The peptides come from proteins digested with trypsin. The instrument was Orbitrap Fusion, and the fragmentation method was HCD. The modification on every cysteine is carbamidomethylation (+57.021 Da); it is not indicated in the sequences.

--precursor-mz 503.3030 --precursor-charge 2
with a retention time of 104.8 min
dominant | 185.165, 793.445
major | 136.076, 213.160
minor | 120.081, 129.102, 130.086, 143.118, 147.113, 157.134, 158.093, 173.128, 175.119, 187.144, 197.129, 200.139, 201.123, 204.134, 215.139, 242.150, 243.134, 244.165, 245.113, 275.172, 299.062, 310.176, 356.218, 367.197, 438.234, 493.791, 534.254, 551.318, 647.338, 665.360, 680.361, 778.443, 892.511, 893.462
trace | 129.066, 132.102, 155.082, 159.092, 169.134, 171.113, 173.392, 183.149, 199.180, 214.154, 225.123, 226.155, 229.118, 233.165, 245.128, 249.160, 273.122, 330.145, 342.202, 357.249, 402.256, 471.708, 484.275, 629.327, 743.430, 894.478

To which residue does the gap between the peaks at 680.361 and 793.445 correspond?
Observed difference: 113.084. Matching residue: leucine or isoleucine (L/I). Residue mass: 113.084.

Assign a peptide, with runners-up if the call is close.
1) IVLELAGYK (almost certain)

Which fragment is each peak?
internal AG 129.066
y1-H2O 129.102
y1-NH3 130.086
imm(Y) 136.076
y1 147.113
a2 185.165
b2 213.160
internal LE-CO 215.139
internal LE-H2O 225.123
internal LAG 242.150
internal LE 243.134
y2 310.176
internal VLE 342.202
internal LEL 356.218
y3 367.197
y4 438.234
y5 551.318
y6 680.361
y7 793.445
y8 892.511

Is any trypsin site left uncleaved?
None present.

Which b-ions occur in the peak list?
b2.